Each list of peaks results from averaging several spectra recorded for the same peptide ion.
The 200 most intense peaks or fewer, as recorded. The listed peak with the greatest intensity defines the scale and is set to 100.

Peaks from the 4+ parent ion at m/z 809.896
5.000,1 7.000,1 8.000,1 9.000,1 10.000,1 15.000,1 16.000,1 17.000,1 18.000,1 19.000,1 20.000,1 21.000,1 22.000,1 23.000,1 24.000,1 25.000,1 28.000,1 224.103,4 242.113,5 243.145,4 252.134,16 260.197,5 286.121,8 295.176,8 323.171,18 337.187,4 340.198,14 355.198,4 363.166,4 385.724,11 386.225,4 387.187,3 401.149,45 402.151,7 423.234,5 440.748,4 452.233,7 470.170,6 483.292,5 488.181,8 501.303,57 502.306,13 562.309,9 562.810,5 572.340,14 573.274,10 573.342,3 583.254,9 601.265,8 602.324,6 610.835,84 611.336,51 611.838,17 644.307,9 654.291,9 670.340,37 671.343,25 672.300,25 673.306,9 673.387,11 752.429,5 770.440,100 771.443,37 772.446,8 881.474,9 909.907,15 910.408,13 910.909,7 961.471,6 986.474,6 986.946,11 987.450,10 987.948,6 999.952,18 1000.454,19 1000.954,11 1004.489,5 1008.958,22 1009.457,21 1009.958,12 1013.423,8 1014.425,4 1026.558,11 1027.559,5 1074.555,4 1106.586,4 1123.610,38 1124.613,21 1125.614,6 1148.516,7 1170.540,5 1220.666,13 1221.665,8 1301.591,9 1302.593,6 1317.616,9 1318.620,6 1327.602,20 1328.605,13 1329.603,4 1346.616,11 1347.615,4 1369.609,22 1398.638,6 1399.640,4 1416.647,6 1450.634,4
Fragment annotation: 770.440 -> y8, 610.835 -> y13++, 501.303 -> y5, 611.336 -> y13++ M+1, 401.149 -> b4, 1123.610 -> y12, 771.443 -> y8 M+1, 672.300 -> b7, 1008.958 -> b20++, 1009.457 -> b20++ M+1, 1124.613 -> y12 M+1, 1000.454 -> b20-H2O++ M+1, 323.171 -> internal PPGA, 999.952 -> b20-H2O++, 611.838 -> y13++ M+2, 252.134 -> internal PPG, 909.907 -> b18++, 572.340 -> y6, 502.306 -> y5 M+1, 910.408 -> b18++ M+1, 1220.666 -> y13, 1009.958 -> b20++ M+2, 385.724 -> y8++, 1026.558 -> y11, 1000.954 -> b20-H2O++ M+2, 673.387 -> y7, 573.274 -> a6, 583.254 -> b6-H2O, 562.309 -> y12++, 644.307 -> a7, 881.474 -> y9-NH3, 654.291 -> b7-H2O, 673.306 -> b7 M+1, 488.181 -> b5, 1221.665 -> y13 M+1, 1013.423 -> b10, 601.265 -> b6, 286.121 -> b3, 772.446 -> y8 M+2, 402.151 -> b4 M+1, 910.909 -> b18++ M+2, 470.170 -> b5-H2O, 602.324 -> y13-NH3++, 1125.614 -> y12 M+2, 260.197 -> y2, 1027.559 -> y11 M+1, 752.429 -> y8-H2O, 562.810 -> y12++ M+1, 242.113 -> internal PGS, 483.292 -> y5-H2O, 1450.634 -> b14, 1106.586 -> y12-NH3, 355.198 -> internal PGSL, 1014.425 -> b10 M+1, 386.225 -> y8++ M+1, 440.748 -> y9-H2O++, 224.103 -> internal PGS-H2O, 573.342 -> y6 M+1, 387.187 -> internal DSLA
Sequences that fit:
#1 PGMDSLAPEDGSHRPAAEPTPPGAQPTAPGSLK - 0.99
Theoretical neutral mass: 3235.5568 Da
Backbone bonds with an ion: 16 of 32
Protein match: Catalase HPII (katE, P21179)
Protein positions: 24-56
Order not fixed by the main ion series: P1-M3, P8-D10, G11-R14, P15-E18, P19-T20, G23-Q25, P29-S31, L32-K33

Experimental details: Sampled organism(s): Escherichia coli. Fragmented using HCD.